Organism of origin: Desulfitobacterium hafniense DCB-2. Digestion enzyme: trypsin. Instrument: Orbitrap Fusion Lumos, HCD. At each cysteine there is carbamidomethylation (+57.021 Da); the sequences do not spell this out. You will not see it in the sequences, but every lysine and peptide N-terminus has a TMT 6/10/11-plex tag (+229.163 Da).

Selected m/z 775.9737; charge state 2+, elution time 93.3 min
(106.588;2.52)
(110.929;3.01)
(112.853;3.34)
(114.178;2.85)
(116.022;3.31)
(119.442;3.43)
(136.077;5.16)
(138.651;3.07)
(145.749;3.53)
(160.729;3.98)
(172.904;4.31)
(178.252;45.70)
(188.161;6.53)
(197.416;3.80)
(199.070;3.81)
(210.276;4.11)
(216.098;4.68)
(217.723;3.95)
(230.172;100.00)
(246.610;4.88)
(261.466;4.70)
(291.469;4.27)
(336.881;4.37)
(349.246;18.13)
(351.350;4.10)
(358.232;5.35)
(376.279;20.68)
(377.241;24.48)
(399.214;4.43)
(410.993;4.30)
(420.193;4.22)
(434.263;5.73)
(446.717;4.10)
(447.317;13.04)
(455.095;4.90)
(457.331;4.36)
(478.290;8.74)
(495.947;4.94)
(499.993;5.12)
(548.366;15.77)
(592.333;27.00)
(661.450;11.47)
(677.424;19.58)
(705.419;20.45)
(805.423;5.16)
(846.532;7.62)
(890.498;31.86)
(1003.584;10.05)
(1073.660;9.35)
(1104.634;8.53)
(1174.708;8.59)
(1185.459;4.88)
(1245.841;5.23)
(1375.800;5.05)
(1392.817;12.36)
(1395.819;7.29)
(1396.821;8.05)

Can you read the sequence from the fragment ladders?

For precursor m/z 775.9737 and charge 2+: neutral mass 1549.933 Da.

From a start of water plus a proton (19.018), the y ions read from the C-terminal end:
y1 376.279: +357.261 = K(+229.16)
y2 447.317: +71.038 = A
y3 548.366: +101.049 = T
y4 661.450: +113.084 = L/I
y6 846.532: +185.082 = a gap that may be A + N, or G + Q (this step gives no order)
y? 1073.660: +227.128 = a gap that may be A + R, or L/I + N, or Q + V (this step gives no order)
y? 1174.708: +101.048 = T
Last y ion to whole peptide (MH+): 376.23 = F with the terminal +229.16

Here is the b series, read from the N-terminus and starting from a proton (1.007):
b1 377.241: +376.234 = F with the terminal +229.16
b2 478.290: +101.049 = T
b? 592.333: +114.043 = maybe N, or G + G
b? 705.419: +113.086 = L/I
b? 890.498: +185.079 = a gap that may be A + N, or G + Q (this step gives no order)
b? 1003.584: +113.086 = L/I
b? 1104.634: +101.050 = T
From: last b ion; to: whole peptide (MH+ - H2O); difference: 428.30 = a gap that may be A + K(+229.16) (this step gives no order)

Putting the steps together: FT<114.043>L<185.079>LTAK. This is not a full sequence. I and L are not distinguished.

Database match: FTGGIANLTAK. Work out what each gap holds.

GG weighs 114.043, for the gap of 114.043.
AN weighs 185.080, for the gap of 185.079.
The whole peptide comes to 1549.923 Da, against 1549.933 measured.

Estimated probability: 0.99
Fragment matches: [(216.098, "int. TGG"), (230.172, "intact tag"), (349.246, "a1"), (376.279, "y1"), (377.241, "b1"), (447.317, "y2"), (478.290, "b2"), (548.366, "y3"), (592.333, "b4"), (661.450, "y4"), (677.424, "a5"), (705.419, "b5"), (846.532, "y6"), (890.498, "b7"), (1003.584, "b8"), (1073.660, "y9"), (1104.634, "b9"), (1174.708, "y10")]